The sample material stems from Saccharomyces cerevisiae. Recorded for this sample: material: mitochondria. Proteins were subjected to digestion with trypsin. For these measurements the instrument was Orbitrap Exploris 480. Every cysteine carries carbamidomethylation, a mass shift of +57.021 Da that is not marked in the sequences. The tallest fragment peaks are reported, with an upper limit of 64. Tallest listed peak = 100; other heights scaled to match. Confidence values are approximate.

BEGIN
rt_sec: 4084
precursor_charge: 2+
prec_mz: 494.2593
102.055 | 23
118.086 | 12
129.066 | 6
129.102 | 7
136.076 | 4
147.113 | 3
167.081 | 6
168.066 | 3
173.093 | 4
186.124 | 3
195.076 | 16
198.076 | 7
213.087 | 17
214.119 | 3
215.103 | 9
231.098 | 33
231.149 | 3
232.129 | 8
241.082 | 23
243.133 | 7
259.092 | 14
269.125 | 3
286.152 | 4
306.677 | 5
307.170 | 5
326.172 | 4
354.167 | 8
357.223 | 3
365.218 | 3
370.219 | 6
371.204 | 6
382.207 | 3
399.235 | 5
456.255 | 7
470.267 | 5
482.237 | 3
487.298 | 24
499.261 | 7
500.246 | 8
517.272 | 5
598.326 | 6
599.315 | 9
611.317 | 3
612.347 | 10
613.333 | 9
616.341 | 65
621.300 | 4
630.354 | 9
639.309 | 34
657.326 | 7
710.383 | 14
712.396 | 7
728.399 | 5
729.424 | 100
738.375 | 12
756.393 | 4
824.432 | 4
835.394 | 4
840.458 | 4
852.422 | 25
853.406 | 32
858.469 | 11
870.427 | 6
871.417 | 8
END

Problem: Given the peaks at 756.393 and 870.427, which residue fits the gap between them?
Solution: The peaks are 114.034 apart, matching asparagine (N) with residue mass 114.043.

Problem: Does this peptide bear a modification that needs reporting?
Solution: No, nothing to report.

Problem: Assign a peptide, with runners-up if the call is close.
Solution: EELERVNV
ID confidence: confident
Other contenders: none in contention

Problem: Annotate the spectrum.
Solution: y1 118.086, y2 232.129, y4 487.298, y5 616.341, y6 729.424, y6^2+ 365.218, y7 858.469, b2 259.092, b5 657.326, b6 756.393, b7 870.427, y2-18 214.119, y2-17 215.103, y4-17 470.267, y5-18 598.326, y5-17 599.315, y6-17 712.396, y7-18 840.458, b2-18 241.082, b3-18 354.167, b5-18 639.309, b6-18 738.375, b7-18 852.422, b7-17 853.406, a1 102.055, a2 231.098, int EL 243.133, int ER 286.152, int RVN 370.219, int LER 399.235, int ERVN 499.261